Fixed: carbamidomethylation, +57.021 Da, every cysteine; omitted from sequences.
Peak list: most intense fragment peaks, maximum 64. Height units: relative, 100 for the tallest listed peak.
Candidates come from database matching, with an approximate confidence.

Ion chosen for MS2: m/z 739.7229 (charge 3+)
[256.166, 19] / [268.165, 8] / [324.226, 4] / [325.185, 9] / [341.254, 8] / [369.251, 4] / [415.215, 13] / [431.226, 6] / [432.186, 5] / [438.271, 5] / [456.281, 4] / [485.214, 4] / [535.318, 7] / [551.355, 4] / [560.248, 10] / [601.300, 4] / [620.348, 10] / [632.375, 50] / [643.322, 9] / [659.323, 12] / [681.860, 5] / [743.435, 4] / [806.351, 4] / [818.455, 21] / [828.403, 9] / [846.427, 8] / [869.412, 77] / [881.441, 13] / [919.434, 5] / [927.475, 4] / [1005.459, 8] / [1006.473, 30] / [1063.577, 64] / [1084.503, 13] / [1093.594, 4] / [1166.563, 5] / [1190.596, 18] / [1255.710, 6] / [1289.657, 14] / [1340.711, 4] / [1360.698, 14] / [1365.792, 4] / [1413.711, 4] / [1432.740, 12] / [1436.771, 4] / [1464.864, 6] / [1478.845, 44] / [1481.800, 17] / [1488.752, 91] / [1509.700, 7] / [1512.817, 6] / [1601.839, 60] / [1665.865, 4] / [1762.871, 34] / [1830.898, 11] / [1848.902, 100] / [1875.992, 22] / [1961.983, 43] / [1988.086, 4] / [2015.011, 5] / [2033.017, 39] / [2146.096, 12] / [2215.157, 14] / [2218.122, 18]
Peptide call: ALALSCIGAAVALHPESFFSR (99%)
Chemical formula: C100H157N27O28S
Mass error: +2.6 ppm
Cleavages seen: 13 of 20
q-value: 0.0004
Protein: Huntingtin (Htt, P42859)
Protein positions: 693-713
Order not fixed by the main ion series: G8-A9, A12-L13, P15-E16, S17-R21
Labelled peaks: y5 (643.322), y7 +PE (869.412), y8 +H (1006.473), y10 +AL (1190.596), y11 +V (1289.657), y12 +A (1360.698), y14 +GA (1488.752), y15 +I (1601.839), y16++ +C (881.441), y17 +S (1848.902), y18 +L (1961.983), y19 +A (2033.017), y20 +L (2146.096), b3 +ALA (256.166), b4 +L (369.251), b5 +S (456.281), y13-H2O (1413.711), y17-H2O (1830.898), y19-H2O (2015.011), b5-H2O (438.271), a4 (341.254)

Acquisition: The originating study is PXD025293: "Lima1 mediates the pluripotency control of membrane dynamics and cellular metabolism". The sample is from Mus musculus. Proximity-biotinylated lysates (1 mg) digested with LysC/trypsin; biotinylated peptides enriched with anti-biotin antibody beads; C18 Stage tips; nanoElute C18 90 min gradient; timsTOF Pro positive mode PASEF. Recorded for this sample: treatment: proximity-dependent biotinylation of Lima1 interactors; extract: anti-biotin antibody enrichment of biotinylated peptides. Cleavage enzyme: trypsin. The mass spectrometer used for acquisition was timsTOF Pro. These are deconvoluted peaks, so an ion of higher charge, the precursor included, can appear at its 1+ m/z.